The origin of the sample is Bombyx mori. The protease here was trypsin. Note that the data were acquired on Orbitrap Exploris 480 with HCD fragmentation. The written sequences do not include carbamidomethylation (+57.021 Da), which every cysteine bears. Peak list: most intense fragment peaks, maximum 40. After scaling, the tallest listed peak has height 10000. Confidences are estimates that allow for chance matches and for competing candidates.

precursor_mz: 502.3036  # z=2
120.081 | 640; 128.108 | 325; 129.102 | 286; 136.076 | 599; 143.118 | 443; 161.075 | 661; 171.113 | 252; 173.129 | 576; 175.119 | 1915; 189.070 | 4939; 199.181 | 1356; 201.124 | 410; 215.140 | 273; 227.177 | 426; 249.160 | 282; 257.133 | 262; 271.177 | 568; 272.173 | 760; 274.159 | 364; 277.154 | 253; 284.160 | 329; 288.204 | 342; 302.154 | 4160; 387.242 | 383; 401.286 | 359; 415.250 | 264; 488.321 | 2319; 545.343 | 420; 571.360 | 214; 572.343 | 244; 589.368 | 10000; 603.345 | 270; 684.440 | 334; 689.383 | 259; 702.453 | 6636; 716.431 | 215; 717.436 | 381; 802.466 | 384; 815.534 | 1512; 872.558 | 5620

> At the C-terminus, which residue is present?
It is arginine (R).

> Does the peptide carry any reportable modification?
None to report.

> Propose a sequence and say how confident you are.
MGLITSLIR 0.99

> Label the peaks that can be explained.
143.12	GL-CO internal
161.08	a2
171.11	GL internal
173.13	SL-CO internal
175.12	y1
189.07	b2
199.18	LI-CO internal
201.12	SL internal
215.14	IT internal
227.18	LI internal
271.18	y2-NH3
274.16	a3
288.20	y2
302.15	b3
401.29	y3
488.32	y4
571.36	y5-H2O
572.34	y5-NH3
589.37	y5
684.44	y6-H2O
702.45	y6
815.53	y7
872.56	y8

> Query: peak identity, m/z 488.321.
You are looking at y4 at m/z 488.321, which corresponds to the last 4 residues (SLIR), charge 1+.